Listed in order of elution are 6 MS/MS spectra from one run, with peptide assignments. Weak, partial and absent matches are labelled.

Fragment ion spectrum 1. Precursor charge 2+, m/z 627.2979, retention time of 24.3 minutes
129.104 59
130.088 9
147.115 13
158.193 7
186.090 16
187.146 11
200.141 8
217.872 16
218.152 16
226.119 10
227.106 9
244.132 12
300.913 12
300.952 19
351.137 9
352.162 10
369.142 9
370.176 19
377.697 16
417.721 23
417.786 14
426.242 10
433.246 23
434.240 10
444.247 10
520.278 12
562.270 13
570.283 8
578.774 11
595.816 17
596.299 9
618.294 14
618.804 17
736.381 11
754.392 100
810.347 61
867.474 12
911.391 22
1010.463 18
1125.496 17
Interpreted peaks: 226.119 b2-H2O+, 227.106 b2-NH3+, 244.132 b2+, 370.176 y3-NH3+, 426.242 b4-H2O+, 444.247 b4+, 618.294 prec-H2O++, 810.347 y7+, 911.391 y8+, 1010.463 y9+, 1125.496 y10+
Plausible peptides:
  KDVTPD(-18.01)NDDRP | long shot
  KDVTPDND(-18.01)DRP | long shot
  KDVTPDNDD(-18.01)RP | long shot
Too few site-determining ions to place the modification firmly.

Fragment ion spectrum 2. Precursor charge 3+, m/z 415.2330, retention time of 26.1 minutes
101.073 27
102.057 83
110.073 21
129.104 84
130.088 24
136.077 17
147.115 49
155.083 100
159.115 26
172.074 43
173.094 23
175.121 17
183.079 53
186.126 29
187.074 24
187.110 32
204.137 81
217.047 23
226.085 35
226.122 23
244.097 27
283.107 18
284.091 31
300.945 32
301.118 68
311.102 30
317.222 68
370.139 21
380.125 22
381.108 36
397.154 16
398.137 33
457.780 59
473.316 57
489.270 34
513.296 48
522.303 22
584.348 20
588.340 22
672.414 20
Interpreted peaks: 101.073 imm(Q), 102.057 a1+, 129.104 y1-H2O+, 130.088 y1-NH3+, 147.115 y1+, 159.115 y3++, 173.094 a2+, 183.079 b2-H2O+, 186.126 y2-H2O+, 187.074 internal EG, 187.110 y2-NH3+, 204.137 y2+, 317.222 y3+, 457.780 y9++, 473.316 y5+, 513.296 y10-H2O++, 522.303 y10++, 584.348 y6-NH3+, 672.414 y7+
Plausible peptides:
  EAEGK(+57.02)AQGVLGK | likely

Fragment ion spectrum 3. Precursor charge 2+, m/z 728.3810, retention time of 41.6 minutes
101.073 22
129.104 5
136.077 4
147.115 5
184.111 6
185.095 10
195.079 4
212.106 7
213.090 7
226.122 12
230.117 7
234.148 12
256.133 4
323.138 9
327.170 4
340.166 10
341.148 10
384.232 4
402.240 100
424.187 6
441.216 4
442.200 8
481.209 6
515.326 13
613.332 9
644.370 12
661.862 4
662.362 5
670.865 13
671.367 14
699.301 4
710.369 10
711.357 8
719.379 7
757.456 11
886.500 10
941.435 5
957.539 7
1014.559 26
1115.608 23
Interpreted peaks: 101.073 imm(Q), 129.104 y1-H2O+, 147.115 y1+, 185.095 a2+, 195.079 b2-H2O+, 212.106 internal QT-H2O, 213.090 b2+, 226.122 internal PQ, 230.117 internal QT, 234.148 y2+, 256.133 internal PAS, 323.138 b3-H2O+, 327.170 internal PQT, 341.148 b3+, 384.232 y4-H2O+, 402.240 y4+, 424.187 b4-H2O+, 442.200 b4+, 481.209 b5-H2O+, 515.326 y5+, 613.332 y12-H2O++, 644.370 y6+, 661.862 y13-H2O++, 662.362 y13-H2O++ isotope, 670.865 y13++, 671.367 y13++ isotope, 699.301 b7+, 719.379 prec-H2O++, 757.456 y7+, 886.500 y8+, 941.435 b9+, 957.539 y9+, 1014.559 y10+, 1115.608 y11+
Plausible peptides:
  N(+0.98)PQTGAEIEIPASK | near certain

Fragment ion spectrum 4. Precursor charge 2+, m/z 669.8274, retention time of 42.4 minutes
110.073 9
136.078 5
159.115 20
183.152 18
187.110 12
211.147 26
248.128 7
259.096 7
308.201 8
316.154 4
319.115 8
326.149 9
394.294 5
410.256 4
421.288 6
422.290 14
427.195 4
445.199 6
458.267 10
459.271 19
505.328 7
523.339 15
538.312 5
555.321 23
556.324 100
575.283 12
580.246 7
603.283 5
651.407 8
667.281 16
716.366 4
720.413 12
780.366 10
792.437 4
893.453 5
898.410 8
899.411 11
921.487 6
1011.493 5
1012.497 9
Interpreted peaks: 159.115 a2+, 187.110 b2+, 316.154 b3+, 445.199 b4+, 580.246 y5+, 603.283 y6-CH4SO+, 667.281 y6+, 716.366 y7-CH4SO+, 780.366 y7+, 893.453 y8+
Plausible peptides:
  SVEELISGM(+15.99)NDK isolated at M+1 | near certain

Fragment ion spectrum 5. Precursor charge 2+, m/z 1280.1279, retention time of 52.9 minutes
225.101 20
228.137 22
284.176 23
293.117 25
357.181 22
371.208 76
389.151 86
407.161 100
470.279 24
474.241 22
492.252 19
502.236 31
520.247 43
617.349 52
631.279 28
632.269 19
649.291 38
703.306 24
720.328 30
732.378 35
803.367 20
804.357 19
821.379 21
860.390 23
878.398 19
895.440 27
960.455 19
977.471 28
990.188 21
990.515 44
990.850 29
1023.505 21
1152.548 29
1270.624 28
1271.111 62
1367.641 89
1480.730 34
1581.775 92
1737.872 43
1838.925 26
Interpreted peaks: 225.101 internal SH, 228.137 internal NL, 284.176 y2+, 293.117 b2+, 357.181 internal NLE, 371.208 y3+, 389.151 b3-H2O+, 407.161 b3+, 470.279 y4+, 492.252 a4+, 502.236 b4-H2O+, 520.247 b4+, 617.349 y5+, 631.279 b5-H2O+, 632.269 b5-NH3+, 649.291 b5+, 703.306 b6-NH3+, 720.328 b6+, 732.378 y6+, 803.367 b7-H2O+, 804.357 b7-NH3+, 821.379 b7+, 860.390 b8-H2O+, 878.398 b8+, 895.440 y7+, 977.471 b9+, 1023.505 y8+, 1152.548 y9+, 1270.624 prec-H2O++, 1271.111 prec-NH3++, 1367.641 y11+, 1480.730 y12+, 1581.775 y13+, 1737.872 y15+, 1838.925 y16+
Plausible peptides:
  EYNLEATGVTLSQEQYDFVSHK isolated at M+1 | near certain

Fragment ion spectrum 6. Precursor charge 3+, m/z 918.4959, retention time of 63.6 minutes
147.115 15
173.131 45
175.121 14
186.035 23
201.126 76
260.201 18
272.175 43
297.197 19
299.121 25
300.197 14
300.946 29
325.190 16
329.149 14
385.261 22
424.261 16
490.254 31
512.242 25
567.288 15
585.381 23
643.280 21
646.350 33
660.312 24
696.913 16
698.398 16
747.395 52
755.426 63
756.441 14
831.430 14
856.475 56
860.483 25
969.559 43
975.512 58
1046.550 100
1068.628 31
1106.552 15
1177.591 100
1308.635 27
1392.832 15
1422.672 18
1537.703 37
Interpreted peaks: 175.121 y1+, 272.175 y2+, 325.190 internal PGGI, 385.261 y3+, 424.261 internal PGGIV, 696.913 y15++, 698.398 y7+, 755.426 y8+, 831.430 b8+, 856.475 y9+, 969.559 y10+, 1068.628 y11+
Plausible peptides:
  AFDPLSTVN(+0.98)GLNMPGGIVLTGGNAALPR | toss-up
  AFDPLSTVNGLNMPGGIVLTGGNAALPR isolated at M+1 | long shot
  AFDPLSTVNGLN(+0.98)MPGGIVLTGGNAALPR | long shot

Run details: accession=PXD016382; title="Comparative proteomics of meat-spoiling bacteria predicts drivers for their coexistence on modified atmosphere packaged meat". Conditions of this sample: material: bacterial cells; medium: meat simulation medium; time: exponential growth phase. Digested with trypsin. Mass spectrometer: Q Exactive HF-X. Fragmentation method: HCD.